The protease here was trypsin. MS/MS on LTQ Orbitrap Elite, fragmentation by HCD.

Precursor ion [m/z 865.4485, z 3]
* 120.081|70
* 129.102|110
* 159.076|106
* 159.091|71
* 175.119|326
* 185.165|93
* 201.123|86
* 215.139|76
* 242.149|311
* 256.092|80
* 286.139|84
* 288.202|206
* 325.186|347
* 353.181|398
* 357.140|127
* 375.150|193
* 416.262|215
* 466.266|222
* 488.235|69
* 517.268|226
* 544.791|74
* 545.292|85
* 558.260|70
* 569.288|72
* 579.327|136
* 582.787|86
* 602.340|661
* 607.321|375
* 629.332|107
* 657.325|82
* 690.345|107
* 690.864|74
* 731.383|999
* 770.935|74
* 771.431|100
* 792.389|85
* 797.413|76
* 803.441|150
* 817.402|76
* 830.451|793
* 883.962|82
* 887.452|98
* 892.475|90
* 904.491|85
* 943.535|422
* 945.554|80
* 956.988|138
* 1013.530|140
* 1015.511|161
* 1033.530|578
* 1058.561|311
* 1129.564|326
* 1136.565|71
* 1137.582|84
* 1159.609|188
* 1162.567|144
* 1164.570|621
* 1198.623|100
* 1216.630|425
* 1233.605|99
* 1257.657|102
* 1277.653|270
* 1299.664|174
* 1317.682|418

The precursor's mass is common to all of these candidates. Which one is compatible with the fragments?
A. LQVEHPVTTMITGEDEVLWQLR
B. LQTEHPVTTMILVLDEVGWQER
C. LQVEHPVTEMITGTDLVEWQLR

C (LQVEHPVTEMITGTDLVEWQLR).

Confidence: 0.99
What each peak is:
TG internal	159.076
immonium W	159.091
y1	175.119
VT internal	201.123
IT internal	215.139
b2	242.149
y2	288.202
TGTD internal	375.150
y3	416.262
b9++	517.268
PVTEM internal	558.260
a5	579.327
b10++	582.787
y4	602.340
b5	607.321
y5	731.383
b7	803.441
b15-H2O++	817.402
y6	830.451
b8	904.491
y7	943.535
b9-H2O	1015.511
b9	1033.530
y8	1058.561
y9	1159.609
b10	1164.570
y10-H2O	1198.623
y10	1216.630
b11	1277.653
y11-H2O	1299.664
y11	1317.682